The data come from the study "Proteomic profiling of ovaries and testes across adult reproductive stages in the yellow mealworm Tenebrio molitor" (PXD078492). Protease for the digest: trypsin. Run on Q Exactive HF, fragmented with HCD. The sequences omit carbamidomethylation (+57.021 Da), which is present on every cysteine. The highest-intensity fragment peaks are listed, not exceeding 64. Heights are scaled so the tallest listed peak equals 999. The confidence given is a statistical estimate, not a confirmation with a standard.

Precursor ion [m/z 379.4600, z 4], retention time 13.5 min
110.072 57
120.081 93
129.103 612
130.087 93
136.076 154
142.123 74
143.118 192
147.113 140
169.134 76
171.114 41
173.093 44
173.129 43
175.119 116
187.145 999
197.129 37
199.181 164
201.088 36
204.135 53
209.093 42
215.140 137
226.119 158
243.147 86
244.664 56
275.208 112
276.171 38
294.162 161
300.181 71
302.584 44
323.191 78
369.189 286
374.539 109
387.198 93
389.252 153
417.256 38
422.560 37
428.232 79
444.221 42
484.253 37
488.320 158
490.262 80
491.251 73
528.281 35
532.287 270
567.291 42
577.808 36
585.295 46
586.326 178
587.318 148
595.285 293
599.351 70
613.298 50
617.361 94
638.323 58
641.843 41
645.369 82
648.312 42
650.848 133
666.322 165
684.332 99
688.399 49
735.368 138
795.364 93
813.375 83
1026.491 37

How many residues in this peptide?
13 amino acid residues.

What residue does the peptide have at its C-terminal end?
K = lysine.

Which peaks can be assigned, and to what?
147.113 is y1, 275.208 is y2, 389.252 is y3, 488.320 is y4, 244.664 is y4++, 617.361 is y5, 688.399 is y6, 586.326 is y10++, 650.848 is y11++, 215.140 is b2, 129.103 is y1-H2O, 130.087 is y1-NH3, 599.351 is y5-H2O, 300.181 is y5-H2O++, 577.808 is y10-NH3++, 641.843 is y11-H2O++, 197.129 is b2-H2O, 187.145 is a2, 369.189 is int. ETR-H2O, 387.198 is int. ETR, 484.253 is int. ETRP

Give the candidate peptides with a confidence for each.
TIETRPEAEVNKK
Confidence: 0.99
Alternatives: n/a

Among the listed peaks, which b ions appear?
b2.

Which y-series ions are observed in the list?
y1, y2, y3, y4, y5, y6, y10 and y11.

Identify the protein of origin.
Glutathione S-transferase epsilon (GSTe6, A0A077D0B5), residues 190 to 202.